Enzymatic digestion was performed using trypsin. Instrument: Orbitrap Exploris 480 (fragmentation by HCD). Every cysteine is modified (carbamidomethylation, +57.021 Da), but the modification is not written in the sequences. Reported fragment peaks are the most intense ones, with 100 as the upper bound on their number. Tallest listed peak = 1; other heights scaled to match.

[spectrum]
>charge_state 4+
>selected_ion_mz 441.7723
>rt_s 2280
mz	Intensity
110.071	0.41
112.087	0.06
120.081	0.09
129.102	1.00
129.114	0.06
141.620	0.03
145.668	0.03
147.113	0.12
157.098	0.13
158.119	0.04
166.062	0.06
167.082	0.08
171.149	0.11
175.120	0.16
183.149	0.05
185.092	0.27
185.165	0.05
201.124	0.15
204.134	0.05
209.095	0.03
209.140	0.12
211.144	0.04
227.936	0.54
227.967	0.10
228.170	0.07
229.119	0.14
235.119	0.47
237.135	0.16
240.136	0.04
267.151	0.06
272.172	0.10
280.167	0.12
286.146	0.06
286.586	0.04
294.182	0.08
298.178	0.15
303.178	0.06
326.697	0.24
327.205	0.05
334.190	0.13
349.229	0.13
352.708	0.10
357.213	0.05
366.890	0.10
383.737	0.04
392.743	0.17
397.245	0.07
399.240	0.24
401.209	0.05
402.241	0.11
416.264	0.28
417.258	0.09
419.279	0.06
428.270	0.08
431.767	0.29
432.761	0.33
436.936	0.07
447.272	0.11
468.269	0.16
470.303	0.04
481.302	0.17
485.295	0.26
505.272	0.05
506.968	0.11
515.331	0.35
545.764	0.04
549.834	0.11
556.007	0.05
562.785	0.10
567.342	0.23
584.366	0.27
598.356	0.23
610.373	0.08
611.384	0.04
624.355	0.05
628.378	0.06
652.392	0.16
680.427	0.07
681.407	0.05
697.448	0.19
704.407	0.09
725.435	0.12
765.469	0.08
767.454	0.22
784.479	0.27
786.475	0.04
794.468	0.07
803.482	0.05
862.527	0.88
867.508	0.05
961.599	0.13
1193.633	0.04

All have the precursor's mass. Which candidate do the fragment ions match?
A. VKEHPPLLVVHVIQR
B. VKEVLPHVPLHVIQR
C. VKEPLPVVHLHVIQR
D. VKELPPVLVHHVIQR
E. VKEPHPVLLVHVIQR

Select B (VKEVLPHVPLHVIQR). Matching the b and y ions to the spectrum gives 9 for A, 21 for B, 13 for C, 11 for D and 9 for E.

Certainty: firm
Fragment matches: 110.071 = H immonium, 112.087 = R-17 immonium, 129.114 = R immonium, 175.120 = y1, 211.144 = b2-17, 228.170 = b2, 286.146 = y2-17, 303.178 = y2, 326.697 = y5(2+), 334.190 = int PHV, 357.213 = b3, 366.890 = y9(3+), 399.240 = y10(3+), 402.241 = b7(2+), 416.264 = y3, 417.258 = b11(3+), 431.767 = y7(2+), 436.936 = y11(3+), 447.272 = int VLPH, 481.302 = y8(2+), 515.331 = y4, 549.834 = y9(2+), 598.356 = y10(2+), 652.392 = y5, 765.469 = y6, 786.475 = b14-18(2+), 803.482 = b7, 862.527 = y7, 961.599 = y8